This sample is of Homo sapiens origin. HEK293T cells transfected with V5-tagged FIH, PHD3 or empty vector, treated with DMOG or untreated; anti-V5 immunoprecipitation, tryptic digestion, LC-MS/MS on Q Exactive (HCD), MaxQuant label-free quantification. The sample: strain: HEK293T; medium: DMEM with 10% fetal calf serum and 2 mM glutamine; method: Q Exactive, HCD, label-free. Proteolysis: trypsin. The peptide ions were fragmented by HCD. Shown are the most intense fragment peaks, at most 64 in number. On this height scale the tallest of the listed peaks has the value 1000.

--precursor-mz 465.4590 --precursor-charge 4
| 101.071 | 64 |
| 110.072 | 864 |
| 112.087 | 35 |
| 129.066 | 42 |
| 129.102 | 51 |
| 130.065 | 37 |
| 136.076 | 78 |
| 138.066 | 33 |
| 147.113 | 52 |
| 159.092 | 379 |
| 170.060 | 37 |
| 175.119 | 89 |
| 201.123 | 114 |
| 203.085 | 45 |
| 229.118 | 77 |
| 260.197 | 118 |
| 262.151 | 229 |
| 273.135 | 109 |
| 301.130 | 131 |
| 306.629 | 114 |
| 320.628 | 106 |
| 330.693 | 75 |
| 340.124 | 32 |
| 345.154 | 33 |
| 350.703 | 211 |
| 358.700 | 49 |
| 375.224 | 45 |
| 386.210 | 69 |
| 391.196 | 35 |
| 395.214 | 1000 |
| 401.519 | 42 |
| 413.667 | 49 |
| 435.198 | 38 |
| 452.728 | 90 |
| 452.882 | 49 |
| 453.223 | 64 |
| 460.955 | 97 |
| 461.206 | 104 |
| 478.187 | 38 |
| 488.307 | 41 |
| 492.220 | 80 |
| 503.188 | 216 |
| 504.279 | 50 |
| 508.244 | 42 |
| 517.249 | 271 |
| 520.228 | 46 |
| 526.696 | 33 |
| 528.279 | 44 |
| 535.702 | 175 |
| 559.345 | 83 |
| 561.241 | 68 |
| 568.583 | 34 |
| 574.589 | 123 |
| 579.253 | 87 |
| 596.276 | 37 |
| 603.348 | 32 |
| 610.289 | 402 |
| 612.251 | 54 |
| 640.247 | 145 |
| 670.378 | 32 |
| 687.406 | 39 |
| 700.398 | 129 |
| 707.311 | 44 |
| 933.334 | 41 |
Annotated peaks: {"immonium H": 110.072, "immonium R-NH3": 112.087, "immonium Y": 136.076, "immonium W": 159.092, "y1": 175.119, "y2": 262.151, "a2": 273.135, "b2": 301.130, "b5 2+": 320.628, "y5 2+": 330.693, "int(SDH)": 340.124, "y6-H2O 2+": 386.210, "y3": 391.196, "y6 2+": 395.214, "b6 2+": 413.667, "y7 2+": 452.728, "y10 3+": 452.882, "p-H2O 4+": 460.955, "p-NH3 4+": 461.206, "b7 2+": 478.187, "b4": 503.188, "y4": 504.279, "y8-H2O 2+": 508.244, "y8 2+": 517.249, "b8-H2O 2+": 526.696, "int(ERLE)": 528.279, "b8 2+": 535.702, "y13 3+": 574.589, "y9 2+": 610.289, "a5": 612.251, "b5": 640.247}
Suggested sequence: HYSDHWEDERLESR, probability 99%
Modifications: none
Theoretical neutral mass: 1857.8030 Da
From protein: Histone-lysine N-methyltransferase SETD2 (SETD2, Q9BYW2)
Residues: 1096-1109
Residues whose order the peaks leave open: S3-D4